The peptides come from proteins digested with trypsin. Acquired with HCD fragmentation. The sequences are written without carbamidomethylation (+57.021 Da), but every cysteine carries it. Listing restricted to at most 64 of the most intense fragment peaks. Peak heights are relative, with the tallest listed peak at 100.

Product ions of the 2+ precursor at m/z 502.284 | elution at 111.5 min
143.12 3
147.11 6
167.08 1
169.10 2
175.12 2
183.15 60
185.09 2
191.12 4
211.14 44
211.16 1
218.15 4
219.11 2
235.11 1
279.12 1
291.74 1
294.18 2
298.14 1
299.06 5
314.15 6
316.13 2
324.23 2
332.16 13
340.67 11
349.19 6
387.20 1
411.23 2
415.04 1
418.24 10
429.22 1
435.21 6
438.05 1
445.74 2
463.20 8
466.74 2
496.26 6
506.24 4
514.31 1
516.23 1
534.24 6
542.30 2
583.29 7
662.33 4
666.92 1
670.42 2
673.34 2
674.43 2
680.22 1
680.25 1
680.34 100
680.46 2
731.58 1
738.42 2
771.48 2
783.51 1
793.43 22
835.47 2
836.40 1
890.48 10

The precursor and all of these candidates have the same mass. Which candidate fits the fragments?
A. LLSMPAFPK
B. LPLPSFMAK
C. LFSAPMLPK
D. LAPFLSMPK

Option: B; peptide: LPLPSFMAK. Matched b and y ion counts: 4 for A, 12 for B, 3 for C and 3 for D.

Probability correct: 0.99
Explained peaks: 147.11 [y1]; 167.08 [internal-PS-18]; 183.15 [a2]; 185.09 [internal-PS]; 211.14 [b2]; 218.15 [y2]; 235.11 [internal-SF]; 279.12 [internal-FM]; 324.23 [b3]; 332.16 [y3-17]; 340.67 [y6(2+)]; 349.19 [y3]; 445.74 [y8(2+)]; 463.20 [internal-PSFM]; 496.26 [y4]; 534.24 [internal-PSFMA]; 542.30 [internal-PLPSF]; 583.29 [y5]; 662.33 [y6-18]; 680.34 [y6]; 793.43 [y7]; 890.48 [y8]